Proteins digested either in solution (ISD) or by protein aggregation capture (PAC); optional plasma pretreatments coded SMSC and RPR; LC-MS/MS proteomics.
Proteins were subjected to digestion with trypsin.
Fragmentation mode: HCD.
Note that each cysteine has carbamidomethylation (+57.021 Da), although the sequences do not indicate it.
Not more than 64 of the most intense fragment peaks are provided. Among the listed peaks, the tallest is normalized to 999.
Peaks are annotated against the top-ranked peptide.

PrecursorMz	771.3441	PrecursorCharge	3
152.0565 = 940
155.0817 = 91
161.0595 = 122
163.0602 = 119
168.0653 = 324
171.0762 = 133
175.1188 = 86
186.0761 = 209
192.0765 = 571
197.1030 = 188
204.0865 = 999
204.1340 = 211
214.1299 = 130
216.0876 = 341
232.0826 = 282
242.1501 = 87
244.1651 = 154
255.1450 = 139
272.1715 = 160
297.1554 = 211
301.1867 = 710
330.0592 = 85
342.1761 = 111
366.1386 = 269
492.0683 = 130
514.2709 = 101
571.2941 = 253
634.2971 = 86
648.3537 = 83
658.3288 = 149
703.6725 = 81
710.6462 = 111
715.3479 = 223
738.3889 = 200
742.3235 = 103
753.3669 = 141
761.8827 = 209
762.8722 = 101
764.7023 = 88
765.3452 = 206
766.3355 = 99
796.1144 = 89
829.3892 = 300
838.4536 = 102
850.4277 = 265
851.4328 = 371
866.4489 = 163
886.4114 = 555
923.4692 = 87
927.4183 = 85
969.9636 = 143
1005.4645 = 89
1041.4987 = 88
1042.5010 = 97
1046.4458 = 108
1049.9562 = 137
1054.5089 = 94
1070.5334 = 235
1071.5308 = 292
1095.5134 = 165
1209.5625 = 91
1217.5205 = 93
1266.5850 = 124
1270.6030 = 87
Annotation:
y1 +R	175.12
y2 +P	272.17
y6	514.27
y7 +G	571.29
y8 +S	658.33
y9 +G	715.35
y11 +GG	829.39
y12 +G	886.41
y13 +C	1046.45
y16 +GGG	1217.52
y27(2+)	1049.96
b2 +GR	214.13
b9	753.37
b10 +L	866.45
b11 +G	923.47
b13 +GD	1095.51
b15 +GG	1209.56
b16 +G	1266.59
b18(2+) +CG	742.32
y2-17	255.15
b2-17	197.10
a10	838.45
prec-18(3+)	765.35
Leading candidate: GRPPSGGSGLGGDGGGCGGGGSGGGGAPR
Confidence: 0.99
Mods: only the fixed ones; Molecular formula: C88H142N36O36S; Theoretical neutral mass: 2311.0108 Da; Mass error: -0.1 ppm; Intensity explained: 30%; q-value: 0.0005; Observed mass: 2311.010 Da; Order not shown by the fragments: G1-R2, P3-G9, G12-D13, G24-A27